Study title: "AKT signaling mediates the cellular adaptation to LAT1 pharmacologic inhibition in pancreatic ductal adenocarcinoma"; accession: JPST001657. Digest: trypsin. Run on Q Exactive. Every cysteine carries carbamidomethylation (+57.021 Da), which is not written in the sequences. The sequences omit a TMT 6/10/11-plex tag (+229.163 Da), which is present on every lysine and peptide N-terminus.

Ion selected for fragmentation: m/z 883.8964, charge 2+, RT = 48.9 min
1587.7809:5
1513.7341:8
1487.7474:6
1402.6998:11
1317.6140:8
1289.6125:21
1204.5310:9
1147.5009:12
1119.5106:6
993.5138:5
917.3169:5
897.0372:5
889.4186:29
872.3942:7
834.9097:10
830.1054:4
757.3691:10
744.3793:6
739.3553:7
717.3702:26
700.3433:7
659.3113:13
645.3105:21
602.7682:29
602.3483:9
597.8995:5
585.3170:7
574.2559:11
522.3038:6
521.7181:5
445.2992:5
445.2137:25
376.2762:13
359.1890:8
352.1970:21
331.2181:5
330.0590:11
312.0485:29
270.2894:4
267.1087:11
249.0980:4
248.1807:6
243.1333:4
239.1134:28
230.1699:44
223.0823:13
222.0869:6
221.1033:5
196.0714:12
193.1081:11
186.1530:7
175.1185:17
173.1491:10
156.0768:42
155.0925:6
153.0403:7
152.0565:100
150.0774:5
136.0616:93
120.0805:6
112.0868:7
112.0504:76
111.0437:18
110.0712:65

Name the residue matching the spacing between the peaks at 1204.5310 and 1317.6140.
The interval measures 113.0830 and matches leucine or isoleucine (L/I), residue mass 113.0841.

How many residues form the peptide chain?
Number of residues: 13.

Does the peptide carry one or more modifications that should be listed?
Reportable modification: yes; phosphorylation on T12.

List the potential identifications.
TRDDGDEEGLLT(ph)H, very strong

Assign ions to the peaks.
[(110.0712, "Imm-H"), (230.1699, "cleaved tag"), (156.0768, "y1"), (889.4186, "b6"), (602.7682, "b9++"), (239.1134, "y2-H3PO4"), (717.3702, "b4"), (445.2137, "b6++"), (1289.6125, "a10"), (352.1970, "y3-H3PO4"), (659.3113, "b10++"), (1147.5009, "b8"), (574.2559, "b8++"), (757.3691, "b5-NH3"), (834.9097, "precursor-H3PO4++"), (1204.5310, "b9"), (602.3483, "b3"), (1513.7341, "b12-H3PO4"), (1317.6140, "b10"), (872.3942, "b6-NH3"), (700.3433, "b4-NH3"), (112.0868, "Imm-R-NH3"), (585.3170, "b3-NH3"), (522.3038, "y5-H3PO4"), (1119.5106, "a8"), (331.2181, "b1")]

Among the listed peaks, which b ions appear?
b1, b3, b4, b6, b8, b9 and b10.

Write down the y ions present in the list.
y1.

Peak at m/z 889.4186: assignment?
That's b6 at m/z 889.4186, in other words the first 6 residues (TRDDGD), charge 1+.